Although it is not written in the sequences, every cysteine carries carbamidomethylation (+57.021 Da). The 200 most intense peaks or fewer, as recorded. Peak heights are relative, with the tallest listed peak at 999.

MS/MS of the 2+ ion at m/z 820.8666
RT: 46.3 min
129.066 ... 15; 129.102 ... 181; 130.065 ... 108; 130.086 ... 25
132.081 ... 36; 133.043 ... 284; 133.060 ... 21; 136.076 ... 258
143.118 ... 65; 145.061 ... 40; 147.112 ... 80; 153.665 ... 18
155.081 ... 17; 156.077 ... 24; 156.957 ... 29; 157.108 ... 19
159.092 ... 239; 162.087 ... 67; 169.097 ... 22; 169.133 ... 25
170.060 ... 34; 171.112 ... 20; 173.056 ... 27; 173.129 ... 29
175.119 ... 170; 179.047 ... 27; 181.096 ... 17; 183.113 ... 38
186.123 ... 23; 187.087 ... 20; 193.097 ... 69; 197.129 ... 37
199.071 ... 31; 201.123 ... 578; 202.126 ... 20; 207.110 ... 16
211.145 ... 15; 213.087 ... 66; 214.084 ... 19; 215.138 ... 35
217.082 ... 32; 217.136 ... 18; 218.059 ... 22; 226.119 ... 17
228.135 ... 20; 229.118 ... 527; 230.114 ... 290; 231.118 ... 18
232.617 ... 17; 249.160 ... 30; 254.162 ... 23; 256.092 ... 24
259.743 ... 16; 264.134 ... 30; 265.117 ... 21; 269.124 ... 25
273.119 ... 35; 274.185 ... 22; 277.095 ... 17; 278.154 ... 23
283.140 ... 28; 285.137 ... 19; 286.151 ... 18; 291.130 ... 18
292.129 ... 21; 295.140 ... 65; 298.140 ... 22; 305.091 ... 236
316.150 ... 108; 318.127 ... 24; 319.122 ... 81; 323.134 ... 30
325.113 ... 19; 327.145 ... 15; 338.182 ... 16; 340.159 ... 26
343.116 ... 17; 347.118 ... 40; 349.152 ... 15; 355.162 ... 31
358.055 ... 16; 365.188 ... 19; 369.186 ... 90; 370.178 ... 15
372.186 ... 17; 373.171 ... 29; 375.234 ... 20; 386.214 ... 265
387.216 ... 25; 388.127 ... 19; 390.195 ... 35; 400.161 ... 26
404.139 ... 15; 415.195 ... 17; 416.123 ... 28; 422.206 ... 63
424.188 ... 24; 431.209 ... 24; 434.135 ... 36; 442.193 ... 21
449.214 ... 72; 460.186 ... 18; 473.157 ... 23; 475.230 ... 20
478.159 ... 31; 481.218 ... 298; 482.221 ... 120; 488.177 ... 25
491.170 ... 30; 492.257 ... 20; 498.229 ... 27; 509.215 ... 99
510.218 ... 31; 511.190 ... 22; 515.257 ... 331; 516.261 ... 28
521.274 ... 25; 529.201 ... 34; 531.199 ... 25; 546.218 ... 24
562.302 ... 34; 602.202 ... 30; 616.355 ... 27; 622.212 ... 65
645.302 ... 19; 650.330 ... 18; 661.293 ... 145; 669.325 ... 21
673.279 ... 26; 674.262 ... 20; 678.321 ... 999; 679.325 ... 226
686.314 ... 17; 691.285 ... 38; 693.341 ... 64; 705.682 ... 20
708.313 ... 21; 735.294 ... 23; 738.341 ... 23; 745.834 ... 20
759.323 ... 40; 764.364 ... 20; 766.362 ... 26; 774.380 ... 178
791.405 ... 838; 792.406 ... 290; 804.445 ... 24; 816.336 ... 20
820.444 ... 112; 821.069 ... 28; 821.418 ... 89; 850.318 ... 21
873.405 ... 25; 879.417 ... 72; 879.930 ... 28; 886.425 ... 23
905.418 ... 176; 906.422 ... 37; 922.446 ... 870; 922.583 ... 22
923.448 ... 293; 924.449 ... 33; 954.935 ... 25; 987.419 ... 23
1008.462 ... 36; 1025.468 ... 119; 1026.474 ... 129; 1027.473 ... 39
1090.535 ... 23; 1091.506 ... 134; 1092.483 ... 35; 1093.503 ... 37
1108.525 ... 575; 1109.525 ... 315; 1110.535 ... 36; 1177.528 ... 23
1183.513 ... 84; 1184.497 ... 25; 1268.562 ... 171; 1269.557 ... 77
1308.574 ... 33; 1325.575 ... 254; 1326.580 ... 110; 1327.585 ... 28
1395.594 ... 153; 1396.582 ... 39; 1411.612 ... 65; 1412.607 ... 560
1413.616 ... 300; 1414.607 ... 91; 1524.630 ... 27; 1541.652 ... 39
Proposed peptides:
1. VESGCWMLYERPN | possible, 50%
2. VESGCWMIYERPN | possible, 50%
These differ only by I and L, which have the same mass.
Observed mass: 1639.719 Da
Peak labels under the best match: 133.06 y(1); 230.11 y(2); 386.21 y(3); 515.26 y(4); 678.32 y(5); 791.41 y(6); 922.45 y(7); 1108.53 y(8); 1268.56 y(9); 1325.58 y(10); 1412.61 y(11); 1541.65 y(12); 229.12 b(2); 316.15 b(3); 373.17 b(4); 850.32 b(7); 1411.61 b(11); 213.09 y(2)-NH3; 369.19 y(3)-NH3; 498.23 y(4)-NH3; 661.29 y(5)-NH3; 774.38 y(6)-NH3; 905.42 y(7)-NH3; 1091.51 y(8)-NH3; 1395.59 y(11)-NH3; 1524.63 y(12)-NH3; 298.14 b(3)-H2O; 355.16 b(4)-H2O; 745.83 b(12)-H2O++; 201.12 a(2); 145.06 int. SG; 199.07 int. ES-H2O; 217.08 int. ES; 218.06 int. GC; 254.16 int. RP; 286.15 int. ER; 305.09 int. SGC; 318.13 int. WM; 319.12 int. CW-CO; 347.12 int. CW; 404.14 int. GCW; 431.21 int. WML; 434.14 int. ESGC; 449.21 int. YER; 478.16 int. CWM; 491.17 int. SGCW; 562.30 int. LYER; 133.04 immonium C(cam); 136.08 immonium Y; 159.09 immonium W; 202.13 a(2) iso1; 231.12 y(2) iso1; 387.22 y(3) iso1; 516.26 y(4) iso1; 679.33 y(5) iso1; 792.41 y(6) iso1; 906.42 y(7)-NH3 iso1; 923.45 y(7) iso1; 924.45 y(7) iso2; 1109.53 y(8) iso1; 1110.54 y(8) iso2; 1269.56 y(9) iso1; 1326.58 y(10) iso1; 1327.59 y(10) iso2; 1413.62 y(11) iso1; 1414.61 y(11) iso2

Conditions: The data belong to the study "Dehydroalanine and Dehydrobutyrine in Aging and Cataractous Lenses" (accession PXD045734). Species of origin: Homo sapiens. Sample details: material: lens fiber cells; extract: urea-insoluble fraction; lens region: inner nucleus. Digestion of the proteins employed trypsin. Fragmentation was carried out by HCD, with Q Exactive as the instrument.